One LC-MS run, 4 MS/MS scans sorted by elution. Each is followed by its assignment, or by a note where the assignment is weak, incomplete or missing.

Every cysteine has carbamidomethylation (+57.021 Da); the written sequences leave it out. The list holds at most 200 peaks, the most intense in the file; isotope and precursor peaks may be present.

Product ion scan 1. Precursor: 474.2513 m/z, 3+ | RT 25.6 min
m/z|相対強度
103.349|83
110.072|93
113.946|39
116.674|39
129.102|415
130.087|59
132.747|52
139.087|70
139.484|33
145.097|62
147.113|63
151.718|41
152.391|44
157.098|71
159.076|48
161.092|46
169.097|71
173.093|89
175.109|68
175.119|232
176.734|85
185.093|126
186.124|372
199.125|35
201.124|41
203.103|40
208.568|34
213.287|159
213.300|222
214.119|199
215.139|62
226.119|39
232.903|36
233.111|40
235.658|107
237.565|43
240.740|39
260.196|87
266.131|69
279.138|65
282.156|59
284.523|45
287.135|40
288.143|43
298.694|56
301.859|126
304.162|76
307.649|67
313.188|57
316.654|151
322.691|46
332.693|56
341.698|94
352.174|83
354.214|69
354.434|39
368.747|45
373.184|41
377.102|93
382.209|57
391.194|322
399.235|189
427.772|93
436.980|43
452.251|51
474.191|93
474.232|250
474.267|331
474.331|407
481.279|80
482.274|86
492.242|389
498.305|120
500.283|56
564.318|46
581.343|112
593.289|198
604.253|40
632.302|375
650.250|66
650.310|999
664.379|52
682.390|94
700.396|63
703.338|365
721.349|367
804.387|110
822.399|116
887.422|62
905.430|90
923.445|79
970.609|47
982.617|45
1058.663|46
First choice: GKNVVTTAGTTSER (prob. 0.99)
Neutral mass: 1419.732 Da
Annotated peaks: int. TA-CO 145.097 | int. GT 159.076 | b2-NH3 169.097 | int. TA 173.093 | int. TT-CO 175.109 | y1 175.119 | int. TT-H2O 185.093 | b2 186.124 | int. VT 201.124 | int. TT 203.103 | int. NV 214.119 | b3-H2O 282.156 | y2-NH3 287.135 | y5-H2O(2+) 288.143 | y2 304.162 | int. NVV 313.188 | y6-H2O(2+) 316.654 | b7-H2O(2+) 341.698 | y7-H2O(2+) 352.174 | y3-H2O 373.184 | b4-NH3 382.209 | y3 391.194 | b4 399.235 | y4-H2O 474.232 | b5-NH3 481.279 | y4 492.242 | b5 498.305 | b6-H2O 581.343 | y5 593.289 | y6-H2O 632.302 | y6 650.310 | b7-H2O 682.390 | b7 700.396 | y7-H2O 703.338 | y7 721.349 | y8-H2O 804.387 | y8 822.399 | y9-H2O 905.430 | y9 923.445

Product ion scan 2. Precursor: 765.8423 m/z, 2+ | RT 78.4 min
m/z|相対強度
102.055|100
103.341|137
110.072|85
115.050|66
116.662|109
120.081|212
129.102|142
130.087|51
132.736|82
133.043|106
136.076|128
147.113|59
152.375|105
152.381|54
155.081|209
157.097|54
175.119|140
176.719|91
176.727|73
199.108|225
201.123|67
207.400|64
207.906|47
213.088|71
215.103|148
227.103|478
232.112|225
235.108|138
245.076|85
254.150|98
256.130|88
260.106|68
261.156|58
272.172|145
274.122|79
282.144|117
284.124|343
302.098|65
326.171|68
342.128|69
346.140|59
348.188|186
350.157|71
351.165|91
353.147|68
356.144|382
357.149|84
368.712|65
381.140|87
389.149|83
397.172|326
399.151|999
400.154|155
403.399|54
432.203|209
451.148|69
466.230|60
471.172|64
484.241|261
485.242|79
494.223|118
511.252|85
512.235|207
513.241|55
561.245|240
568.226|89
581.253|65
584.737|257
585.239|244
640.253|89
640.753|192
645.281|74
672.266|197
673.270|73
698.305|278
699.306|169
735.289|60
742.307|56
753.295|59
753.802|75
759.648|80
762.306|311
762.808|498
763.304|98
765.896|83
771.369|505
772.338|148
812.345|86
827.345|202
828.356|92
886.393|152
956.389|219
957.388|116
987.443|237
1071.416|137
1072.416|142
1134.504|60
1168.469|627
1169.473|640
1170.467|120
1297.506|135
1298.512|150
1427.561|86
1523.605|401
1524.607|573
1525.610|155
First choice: [Gln->pyro-Glu]-QAVDFTDPYYSNK (prob. 0.99)
Neutral mass: 1529.670 Da
Annotated peaks: imm F 120.081 | y1-H2O 129.102 | y1-NH3 130.087 | imm Y 136.076 | y1 147.113 | a2 155.081 | a3 254.150 | y2 261.156 | b3 282.144 | y3 348.188 | b4 397.172 | y8(2+) 494.223 | y4 511.252 | b6 645.281 | b7-H2O 742.307 | y6 771.369 | y7 886.393 | y8 987.443 | y9 1134.504

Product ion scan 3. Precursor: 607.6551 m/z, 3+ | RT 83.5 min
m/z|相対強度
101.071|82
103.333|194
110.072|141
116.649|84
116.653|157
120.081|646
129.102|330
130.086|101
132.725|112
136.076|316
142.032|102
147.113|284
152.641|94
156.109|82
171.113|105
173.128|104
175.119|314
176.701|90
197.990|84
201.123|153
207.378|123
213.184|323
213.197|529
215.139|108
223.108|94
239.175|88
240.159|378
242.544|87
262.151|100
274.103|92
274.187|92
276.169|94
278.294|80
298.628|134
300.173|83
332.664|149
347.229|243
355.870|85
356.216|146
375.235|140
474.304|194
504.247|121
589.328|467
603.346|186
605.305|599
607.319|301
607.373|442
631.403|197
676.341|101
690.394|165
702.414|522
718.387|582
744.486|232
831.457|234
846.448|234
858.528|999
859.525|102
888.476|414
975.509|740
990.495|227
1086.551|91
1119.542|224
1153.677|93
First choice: ERFTALQSGEVDILSR (prob. 0.80); else ERFTALQSGEVDLLSR (prob. 0.15)
Neutral mass: 1819.943 Da
Annotated peaks (first sequence): imm Q 101.071 | imm F 120.081 | y1 175.119 | y2 262.151 | int. SGE 274.103 | y3 375.235 | y5 603.346 | b5 605.305 | a6 690.394 | y6 702.414 | b6 718.387 | y7 831.457 | b7 846.448 | y8 888.476 | y9 975.509 | b9 990.495 | y10-NH3 1086.551 | b10 1119.542

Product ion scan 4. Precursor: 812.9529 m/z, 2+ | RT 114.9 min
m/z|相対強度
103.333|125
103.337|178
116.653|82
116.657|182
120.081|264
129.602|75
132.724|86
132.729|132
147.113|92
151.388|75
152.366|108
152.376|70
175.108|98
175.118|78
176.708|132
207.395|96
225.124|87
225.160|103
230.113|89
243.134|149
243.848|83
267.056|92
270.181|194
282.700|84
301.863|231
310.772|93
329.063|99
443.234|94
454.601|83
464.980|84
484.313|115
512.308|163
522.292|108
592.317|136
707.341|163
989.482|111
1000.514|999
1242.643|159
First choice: LGVIEIPAFYLDFK (prob. 0.90)
Neutral mass: 1623.891 Da
Annotated peaks: imm F 120.081 | y1 147.113 | b3 270.181 | a5 484.313 | b5 512.308 | y4 522.292 | int. PAFYL 592.317 | int. PAFYLD 707.341 | y8 1000.514 | y10 1242.643

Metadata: The peptides come from proteins digested with trypsin. Mass spectrometer: Q Exactive HF.